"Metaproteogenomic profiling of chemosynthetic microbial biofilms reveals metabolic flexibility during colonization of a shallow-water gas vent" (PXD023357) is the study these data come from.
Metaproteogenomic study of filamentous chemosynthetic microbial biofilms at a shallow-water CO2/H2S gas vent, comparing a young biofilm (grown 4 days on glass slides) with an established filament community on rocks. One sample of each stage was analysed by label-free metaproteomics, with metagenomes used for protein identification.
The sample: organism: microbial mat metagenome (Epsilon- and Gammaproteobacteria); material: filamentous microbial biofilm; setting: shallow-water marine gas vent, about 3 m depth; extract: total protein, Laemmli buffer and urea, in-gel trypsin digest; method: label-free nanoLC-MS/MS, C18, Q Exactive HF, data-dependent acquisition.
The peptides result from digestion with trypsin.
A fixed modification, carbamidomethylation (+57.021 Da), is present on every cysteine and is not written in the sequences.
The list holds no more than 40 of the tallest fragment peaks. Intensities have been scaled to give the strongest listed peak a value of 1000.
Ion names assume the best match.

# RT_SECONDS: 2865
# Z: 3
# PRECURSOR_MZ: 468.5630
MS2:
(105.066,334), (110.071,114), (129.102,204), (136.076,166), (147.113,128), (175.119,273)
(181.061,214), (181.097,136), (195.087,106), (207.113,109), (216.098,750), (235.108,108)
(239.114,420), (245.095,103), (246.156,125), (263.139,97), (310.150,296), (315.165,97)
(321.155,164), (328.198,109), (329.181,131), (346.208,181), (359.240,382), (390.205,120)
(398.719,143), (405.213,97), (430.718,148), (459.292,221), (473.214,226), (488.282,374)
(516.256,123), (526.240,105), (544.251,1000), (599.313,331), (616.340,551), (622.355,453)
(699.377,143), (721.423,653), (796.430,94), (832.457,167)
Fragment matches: 175.119 y1; 246.156 y2; 359.240 y3; 488.282 y4; 616.340 y5; 430.718 y7^2; 239.114 b2; 310.150 b3; 473.214 b4; 544.251 b5; 321.155 b6^2; 599.313 y5-NH3; 699.377 y6-CH4SO; 796.430 y7-CH4SO; 398.719 y7-CH4SO^2; 526.240 b5-H2O; 516.256 a5; 207.113 int. AY-CO; 235.108 int. AY; 245.095 int. PM(ox); 110.071 imm(H); 136.076 imm(Y)
Candidates, best first: {"THAYAPM(ox)QEIAR": "99%"}
Mods: oxidation on M7 | Elemental formula: C60H94N18O19S | Monoisotopic mass: 1402.6663 Da | Matched intensity: 57% | Cleavages seen: 10 of 11 | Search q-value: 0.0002 | Neutral mass: 1402.667 Da